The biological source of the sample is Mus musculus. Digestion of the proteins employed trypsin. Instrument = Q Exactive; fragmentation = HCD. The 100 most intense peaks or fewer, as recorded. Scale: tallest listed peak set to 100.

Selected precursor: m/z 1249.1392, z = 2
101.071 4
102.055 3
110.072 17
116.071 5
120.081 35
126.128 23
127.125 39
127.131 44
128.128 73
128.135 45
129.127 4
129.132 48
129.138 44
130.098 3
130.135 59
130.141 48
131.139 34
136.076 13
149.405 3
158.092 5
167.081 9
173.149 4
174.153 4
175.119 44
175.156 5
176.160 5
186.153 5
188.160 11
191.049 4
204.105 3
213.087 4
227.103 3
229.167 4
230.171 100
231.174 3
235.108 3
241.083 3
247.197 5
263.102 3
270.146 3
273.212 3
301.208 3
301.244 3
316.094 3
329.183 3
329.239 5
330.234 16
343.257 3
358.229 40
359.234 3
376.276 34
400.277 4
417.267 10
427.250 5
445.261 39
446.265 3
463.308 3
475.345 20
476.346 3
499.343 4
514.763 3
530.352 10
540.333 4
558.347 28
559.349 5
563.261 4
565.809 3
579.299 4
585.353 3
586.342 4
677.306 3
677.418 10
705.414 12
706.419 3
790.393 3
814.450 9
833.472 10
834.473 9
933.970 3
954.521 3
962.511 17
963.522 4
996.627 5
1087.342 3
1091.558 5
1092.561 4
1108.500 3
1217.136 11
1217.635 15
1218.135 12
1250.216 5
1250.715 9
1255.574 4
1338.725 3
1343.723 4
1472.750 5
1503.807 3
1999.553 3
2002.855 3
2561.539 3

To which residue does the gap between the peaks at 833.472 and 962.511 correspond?
Difference 129.039, in line with glutamate (E) (residue mass 129.043).

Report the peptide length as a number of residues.
Peptide length = 19 residues.

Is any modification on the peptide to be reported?
Yes, the peptide bears a TMT 6/10/11-plex tag on the N-terminus, oxidation on M9 and carbamidomethylation on C16.

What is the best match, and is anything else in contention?
(tmt)-QSLFQEEGM(ox)LSLVLNC(cam)IDR, 99%

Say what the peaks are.
101.071 = Q immonium, 102.055 = E immonium, 120.081 = F immonium, 126.128 = reporter, 127.125 = reporter, 127.131 = reporter, 128.128 = reporter, 128.135 = reporter, 129.127 = reporter, 129.132 = reporter, 129.138 = reporter, 130.135 = reporter, 130.141 = reporter, 131.139 = reporter, 158.092 = y1-NH3, 175.119 = y1, 230.171 = intact tag, 231.174 = intact tag isotope, 330.234 = a1, 358.229 = b1, 359.234 = b1 isotope, 417.267 = a2, 427.250 = b2-H2O, 445.261 = b2, 446.265 = b2 isotope, 530.352 = a3, 540.333 = b3-H2O, 558.347 = b3, 559.349 = b3 isotope, 563.261 = y4, 677.306 = y5, 677.418 = a4, 705.414 = b4, 706.419 = b4 isotope, 790.393 = y6, 833.472 = b5, 834.473 = b5 isotope, 962.511 = b6, 963.522 = b6 isotope, 1091.558 = b7, 1092.561 = b7 isotope, 1217.136 = parent-CH4SO++, 1217.635 = parent-CH4SO++ isotope, 1218.135 = parent-CH4SO++ 2nd isotope